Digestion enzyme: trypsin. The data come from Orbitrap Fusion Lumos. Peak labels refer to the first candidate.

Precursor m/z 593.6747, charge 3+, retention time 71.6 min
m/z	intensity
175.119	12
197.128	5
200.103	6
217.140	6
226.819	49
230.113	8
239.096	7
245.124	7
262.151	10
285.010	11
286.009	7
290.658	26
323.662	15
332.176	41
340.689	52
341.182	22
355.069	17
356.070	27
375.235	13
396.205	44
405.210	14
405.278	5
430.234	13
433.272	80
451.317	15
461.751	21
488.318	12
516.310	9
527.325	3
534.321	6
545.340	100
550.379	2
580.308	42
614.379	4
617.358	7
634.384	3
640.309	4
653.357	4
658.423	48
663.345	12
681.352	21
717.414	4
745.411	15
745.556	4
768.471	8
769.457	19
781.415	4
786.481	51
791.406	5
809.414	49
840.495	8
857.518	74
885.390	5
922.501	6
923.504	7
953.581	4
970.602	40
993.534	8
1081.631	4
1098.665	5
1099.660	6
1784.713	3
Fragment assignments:
175.12	y1 +R
262.15	y2 +S
375.24	y3 +L
488.32	y4 +L
545.34	y5 +G
658.42	y6 +L
786.48	y7 +Q
857.52	y8 +A
970.60	y9 +L
1098.67	y10 +Q
433.27	b1 +[TMTpro]-Q
580.31	b2 +M[Oxidation]
681.35	b3 +T
809.41	b4 +Q
922.50	b5 +L
993.53	b6 +A
245.12	y2-NH3
527.33	y5-H2O
768.47	y7-H2O
769.46	y7-NH3
840.50	y8-NH3
953.58	y9-NH3
1081.63	y10-NH3
516.31	b2-CH4SO
617.36	b3-CH4SO
663.35	b3-H2O
745.41	b4-CH4SO
791.41	b4-H2O
405.28	a1
653.36	a3
781.42	a4
200.10	internal-AQ
230.11	internal-TQ
923.50	b5 isotope
1099.66	y10 isotope
Peptide: [TMTpro]-QM[Oxidation]TQLAQLGLLSR (99%)
PTMs: a TMTpro tag on the N-terminus and oxidation on M2
Precursor mass error: -1.2 ppm
Bond coverage: 12 of 12
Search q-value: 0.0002
Stretches of unproven order: none